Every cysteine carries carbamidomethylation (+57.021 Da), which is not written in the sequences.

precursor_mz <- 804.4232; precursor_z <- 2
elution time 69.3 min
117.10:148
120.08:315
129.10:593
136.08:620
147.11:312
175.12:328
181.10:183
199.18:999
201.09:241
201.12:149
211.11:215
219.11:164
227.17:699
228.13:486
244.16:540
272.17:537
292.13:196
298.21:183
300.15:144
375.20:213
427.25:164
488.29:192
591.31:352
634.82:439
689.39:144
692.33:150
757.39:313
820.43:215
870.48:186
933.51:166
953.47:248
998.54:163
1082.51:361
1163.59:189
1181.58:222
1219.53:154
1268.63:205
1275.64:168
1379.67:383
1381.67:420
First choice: LIAEVETSNYLMPK (prob. 99%)
Modifications: none | Molecular formula: C72H118N16O23S | Calculated mass: 1606.8276 Da | Precursor error: +2.6 ppm | Matched intensity: 51% | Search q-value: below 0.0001 | Source protein: Uncharacterized protein (A0A7M7R287) | Location: 130-143 | Species: Nasonia vitripennis | Order not shown by the fragments: T7-Y10
Ion assignments:
ion	m/z
y1	147.11
y2	244.16
y3	375.20
y4	488.29
y8	953.47
y9	1082.51
y10	1181.58
y12	1381.67
b2	227.17
b3	298.21
b4	427.25
y1-H2O	129.10
a2	199.18
internal AE	201.09
internal AEV	300.15
immonium Y	136.08

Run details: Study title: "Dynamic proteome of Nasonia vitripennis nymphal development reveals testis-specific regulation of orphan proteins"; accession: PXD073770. The material is from Nasonia vitripennis. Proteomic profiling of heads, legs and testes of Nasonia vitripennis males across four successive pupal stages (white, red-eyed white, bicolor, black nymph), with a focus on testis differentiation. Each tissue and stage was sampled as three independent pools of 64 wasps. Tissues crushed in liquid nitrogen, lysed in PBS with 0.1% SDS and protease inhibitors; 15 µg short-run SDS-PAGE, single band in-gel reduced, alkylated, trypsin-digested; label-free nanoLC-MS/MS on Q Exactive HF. Proteins were subjected to digestion with trypsin. Run on Q Exactive HF.